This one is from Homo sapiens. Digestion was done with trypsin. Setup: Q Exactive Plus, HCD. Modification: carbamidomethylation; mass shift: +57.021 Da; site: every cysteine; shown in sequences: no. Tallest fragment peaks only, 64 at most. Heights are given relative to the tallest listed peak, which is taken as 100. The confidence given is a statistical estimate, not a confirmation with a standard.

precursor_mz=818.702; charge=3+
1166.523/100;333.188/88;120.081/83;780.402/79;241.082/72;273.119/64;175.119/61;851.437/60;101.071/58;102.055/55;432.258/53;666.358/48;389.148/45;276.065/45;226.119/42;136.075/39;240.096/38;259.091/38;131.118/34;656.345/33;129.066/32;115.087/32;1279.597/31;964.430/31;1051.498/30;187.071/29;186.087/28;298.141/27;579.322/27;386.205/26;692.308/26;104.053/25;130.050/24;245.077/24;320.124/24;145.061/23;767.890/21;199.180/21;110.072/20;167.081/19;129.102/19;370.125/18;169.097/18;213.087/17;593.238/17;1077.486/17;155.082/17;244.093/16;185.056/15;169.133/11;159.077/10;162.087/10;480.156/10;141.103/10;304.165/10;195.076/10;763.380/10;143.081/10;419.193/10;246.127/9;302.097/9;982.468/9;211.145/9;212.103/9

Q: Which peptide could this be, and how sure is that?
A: LCDFGVSGQLIDS[+79.9663]MANSFVGTR
Probability correct: 99%
Other contenders: none found

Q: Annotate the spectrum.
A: 101.071 Q immonium; 104.053 M immonium; 120.081 F immonium; 145.061 int(SG); 159.077 int(GT); 175.119 y1; 186.087 int(GQ); 246.127 a2; 273.119 int(SGQ); 276.065 int(CD); 304.165 int(FGV); 320.124 int(DFG); 333.188 y3; 386.205 int(SGQL); 389.148 b3; 419.193 int(DFGV); 432.258 y4; 480.156 int(CDFG); 579.322 y5; 593.238 b5; 666.358 y6; 692.308 b6; 763.380 y7-17; 780.402 y7; 851.437 y8; 964.430 b9; 982.468 y9; 1051.498 y10-98; 1166.523 y11-98; 1279.597 y12-98

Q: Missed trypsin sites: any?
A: Missed sites: 0.

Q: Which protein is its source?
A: Dual specificity mitogen-activated protein kinase kinase 1 (MAP2K1, Q02750), residues 206 to 227; the same sequence is also encoded elsewhere (other genes: 1).

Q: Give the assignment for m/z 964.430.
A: m/z 964.430 is identified as b9, representing the first 9 residues (LCDFGVSGQ), charge 1+.

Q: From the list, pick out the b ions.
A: b3, b5, b6 and b9.